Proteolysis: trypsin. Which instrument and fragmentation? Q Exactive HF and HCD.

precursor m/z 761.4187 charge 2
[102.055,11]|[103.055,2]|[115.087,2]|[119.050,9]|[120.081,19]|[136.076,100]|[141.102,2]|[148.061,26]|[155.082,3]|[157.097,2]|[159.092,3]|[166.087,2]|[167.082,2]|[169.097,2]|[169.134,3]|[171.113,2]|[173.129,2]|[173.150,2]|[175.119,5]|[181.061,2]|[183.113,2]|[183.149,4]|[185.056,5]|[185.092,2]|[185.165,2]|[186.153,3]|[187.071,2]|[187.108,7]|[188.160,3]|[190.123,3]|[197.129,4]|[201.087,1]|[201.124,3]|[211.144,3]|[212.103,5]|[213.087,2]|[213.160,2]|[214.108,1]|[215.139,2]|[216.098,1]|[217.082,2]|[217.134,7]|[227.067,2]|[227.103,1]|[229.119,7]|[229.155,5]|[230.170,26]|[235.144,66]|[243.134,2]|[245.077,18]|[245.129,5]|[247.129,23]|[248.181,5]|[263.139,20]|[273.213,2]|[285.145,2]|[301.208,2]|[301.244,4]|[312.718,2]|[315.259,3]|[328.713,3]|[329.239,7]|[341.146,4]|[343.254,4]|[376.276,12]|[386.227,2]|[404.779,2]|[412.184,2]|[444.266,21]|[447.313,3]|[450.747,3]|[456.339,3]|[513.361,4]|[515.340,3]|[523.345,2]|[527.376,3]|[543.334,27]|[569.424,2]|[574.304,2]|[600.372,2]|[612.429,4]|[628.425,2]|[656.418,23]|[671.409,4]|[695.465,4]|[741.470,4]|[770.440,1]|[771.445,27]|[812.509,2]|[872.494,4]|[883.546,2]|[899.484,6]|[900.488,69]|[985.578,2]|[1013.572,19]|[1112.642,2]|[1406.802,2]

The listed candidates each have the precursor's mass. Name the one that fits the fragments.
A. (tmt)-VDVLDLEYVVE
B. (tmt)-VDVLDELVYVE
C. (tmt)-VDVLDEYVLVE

B.

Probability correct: 99%
Fragment annotation: imm E at 102.055, imm Y at 136.076, y1 at 148.061, int(VL-CO) at 185.165, int(VL) at 213.160, int(EL-CO) at 215.139, int(DE-CO) at 217.082, int(DE-H2O) at 227.067, y2-H2O at 229.119, cleaved tag at 230.170, int(VY-CO) at 235.144, int(EL) at 243.134, int(DE) at 245.077, y2 at 247.129, int(VY) at 263.139, a1 at 301.244, b1 at 329.239, b2 at 444.266, a3 at 515.340, b3 at 543.334, a4 at 628.425, b4 at 656.418, b5 at 771.445, a6 at 872.494, b6 at 900.488, a7 at 985.578, b7 at 1013.572, b8 at 1112.642